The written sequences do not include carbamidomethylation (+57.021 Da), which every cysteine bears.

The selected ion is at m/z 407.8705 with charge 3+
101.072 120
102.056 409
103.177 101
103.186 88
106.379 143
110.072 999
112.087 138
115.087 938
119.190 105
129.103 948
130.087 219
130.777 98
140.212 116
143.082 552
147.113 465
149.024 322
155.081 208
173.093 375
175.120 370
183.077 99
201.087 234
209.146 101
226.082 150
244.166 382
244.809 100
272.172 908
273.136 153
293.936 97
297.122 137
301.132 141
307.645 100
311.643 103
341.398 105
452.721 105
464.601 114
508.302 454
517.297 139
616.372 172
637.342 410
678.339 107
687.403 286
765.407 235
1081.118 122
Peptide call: AAEANQEVHPR
Confidence: 0.99
Competing matches: none in contention
Elemental formula: C50H80N18O18
Backbone bonds with an ion: 6 of 10
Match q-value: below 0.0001
Taxon: Bordetella bronchiseptica
Measured neutral mass: 1220.590 Da
Order not fixed by the main ion series: E3-N5, V8-H9
Identified fragments:
101.072  immonium Q
102.056  immonium E
110.072  immonium H
112.087  immonium R-NH3
115.087  a(2)
143.082  b(2)
173.093  int AE-CO
175.120  y(1)
183.077  int AE-H2O
201.087  int AE
272.172  y(2)
508.302  y(4)
637.342  y(5)
765.407  y(6)

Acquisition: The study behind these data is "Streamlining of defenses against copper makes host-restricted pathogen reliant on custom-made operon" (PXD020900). Material from Bordetella bronchiseptica was analysed. The sample: material: cells; medium: Stainer-Scholte medium. Digested with trypsin. For these measurements the instrument was Q Exactive.